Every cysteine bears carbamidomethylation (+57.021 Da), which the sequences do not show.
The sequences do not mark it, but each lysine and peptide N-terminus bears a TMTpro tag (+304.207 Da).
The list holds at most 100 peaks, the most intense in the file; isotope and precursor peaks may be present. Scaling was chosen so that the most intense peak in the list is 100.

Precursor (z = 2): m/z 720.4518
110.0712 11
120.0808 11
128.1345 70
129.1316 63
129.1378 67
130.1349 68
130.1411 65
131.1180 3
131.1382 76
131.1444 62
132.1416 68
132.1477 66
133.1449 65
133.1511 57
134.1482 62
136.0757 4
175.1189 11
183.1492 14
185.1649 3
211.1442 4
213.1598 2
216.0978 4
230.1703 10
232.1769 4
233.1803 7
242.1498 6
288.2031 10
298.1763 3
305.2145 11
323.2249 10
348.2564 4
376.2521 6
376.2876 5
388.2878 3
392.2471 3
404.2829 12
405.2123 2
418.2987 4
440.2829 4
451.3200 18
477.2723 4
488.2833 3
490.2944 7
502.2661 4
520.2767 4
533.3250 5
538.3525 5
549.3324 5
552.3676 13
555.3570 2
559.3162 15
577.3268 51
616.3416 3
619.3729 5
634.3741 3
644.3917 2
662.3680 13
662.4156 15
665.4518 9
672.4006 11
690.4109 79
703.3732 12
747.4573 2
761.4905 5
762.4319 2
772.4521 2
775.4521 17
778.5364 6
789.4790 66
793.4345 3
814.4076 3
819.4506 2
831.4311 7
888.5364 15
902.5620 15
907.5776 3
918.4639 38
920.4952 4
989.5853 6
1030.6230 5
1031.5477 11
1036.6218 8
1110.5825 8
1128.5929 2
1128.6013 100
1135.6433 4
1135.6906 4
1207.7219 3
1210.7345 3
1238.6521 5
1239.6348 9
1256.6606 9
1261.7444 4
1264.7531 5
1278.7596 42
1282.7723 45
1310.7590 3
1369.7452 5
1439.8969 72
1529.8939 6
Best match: VEELLTK - 90%
Mods: only the fixed ones
Molecular formula: C53[13C]14H116N10[15N]4O19
Matched intensity: 56%
Cleavages seen: 6 of 6
Labelled peaks: 451.3200 y1, 552.3676 y2, 665.4518 y3, 778.5364 y4, 907.5776 y5, 1036.6218 y6, 404.2829 b1, 533.3250 b2, 662.3680 b3, 775.4521 b4, 888.5364 b5, 989.5853 b6, 376.2876 a1, 634.3741 a3, 747.4573 a4, 1439.8969 prec, 305.2145 intact tag, 128.1345 tag reporter, 129.1316 tag reporter, 129.1378 tag reporter, 130.1349 tag reporter, 130.1411 tag reporter, 131.1382 tag reporter, 131.1444 tag reporter, 132.1416 tag reporter, 132.1477 tag reporter, 133.1449 tag reporter, 133.1511 tag reporter, 134.1482 tag reporter
Apparently also in the isolation window: ANSLVLQPISQSQAEIR, charge 3, m/z 720.08; its peaks: 175.1189 y1, 288.2031 y2, 488.2833 y4, 490.2944 b2, 577.3268 b3, 616.3416 y5, 690.4109 b4, 703.3732 y6, 789.4790 b5, 831.4311 y7, 902.5620 b6, 918.4639 y8, 1030.6230 b7, 1031.5477 y9, 1128.6013 y10, 1256.6606 y11, 1369.7452 y12

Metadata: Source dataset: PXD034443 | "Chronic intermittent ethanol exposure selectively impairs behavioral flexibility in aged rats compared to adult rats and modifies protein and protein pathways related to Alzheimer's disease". The origin of the sample is Rattus norvegicus. Sample details: material: hippocampus; time: aged (70 weeks old at start); tmt mix: ethanol gavage and water gavage rats; fraction: 6. Cleaved with trypsin. Spectrometer: Q Exactive HF.